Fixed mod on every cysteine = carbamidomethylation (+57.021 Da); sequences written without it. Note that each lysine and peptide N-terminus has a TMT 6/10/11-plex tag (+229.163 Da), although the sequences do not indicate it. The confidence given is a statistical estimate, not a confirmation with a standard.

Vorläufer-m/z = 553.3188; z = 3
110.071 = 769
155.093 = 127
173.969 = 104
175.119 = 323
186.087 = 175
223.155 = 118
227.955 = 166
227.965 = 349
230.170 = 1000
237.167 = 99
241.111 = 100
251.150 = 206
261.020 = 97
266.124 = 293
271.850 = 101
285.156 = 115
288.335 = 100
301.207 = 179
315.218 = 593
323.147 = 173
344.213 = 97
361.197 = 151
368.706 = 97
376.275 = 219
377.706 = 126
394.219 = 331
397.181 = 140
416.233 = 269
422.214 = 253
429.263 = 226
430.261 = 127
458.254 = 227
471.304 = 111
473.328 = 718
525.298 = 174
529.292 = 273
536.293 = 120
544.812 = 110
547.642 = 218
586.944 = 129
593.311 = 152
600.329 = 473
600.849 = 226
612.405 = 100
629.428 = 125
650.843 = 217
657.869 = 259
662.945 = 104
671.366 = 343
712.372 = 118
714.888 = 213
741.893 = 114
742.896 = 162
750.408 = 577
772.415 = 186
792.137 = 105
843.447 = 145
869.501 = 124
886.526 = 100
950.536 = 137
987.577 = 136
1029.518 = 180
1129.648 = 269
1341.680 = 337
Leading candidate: NNAAATAADRPK
Estimated probability: 0.99
Competing matches: none found
Modified residues: only the fixed ones
Formula: C64[13C]8H122N20[15N]2O22
Calculated mass: 1656.9313 Da
Precursor error: +2.0 ppm
Share of listed intensity explained: 45%
Cleavages seen: 10 of 11
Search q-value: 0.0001
Protein: U4/U6.U5 small nuclear ribonucleoprotein 27 kDa protein (ytr, Q8I7W6)
Location: 116-127
Taxon: Drosophila melanogaster
Stretches of unproven order: A8-D9
What each peak is: intact tag at 230.170; y2 at 473.328; y3++ at 315.218; b4 at 600.329; b5 at 671.366; b3 at 529.292; y9 at 1129.648; y11++ at 657.869; b2 at 458.254; y10++ at 600.849; y1 at 376.275; p-NH3+++ at 547.642; b6 at 772.415; b9 at 1029.518; b10++ at 593.311; b7 at 843.447; y7 at 987.577; a2 at 430.261; y3 at 629.428; y6-NH3 at 869.501; y6 at 886.526; y3-NH3 at 612.405; y2++ at 237.167; b1 at 344.213

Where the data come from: The sample is from Drosophila melanogaster. Experimental condition: material: embryos; time: 18-24 h after egg laying; extract: anti-HA immunoprecipitation; mixed conditions: BRWD3-HA IP and Oregon-R control IP, 3 replicates each. Digestion: trypsin. The peptide ions were fragmented by HCD; the mass spectrometer was Orbitrap Fusion.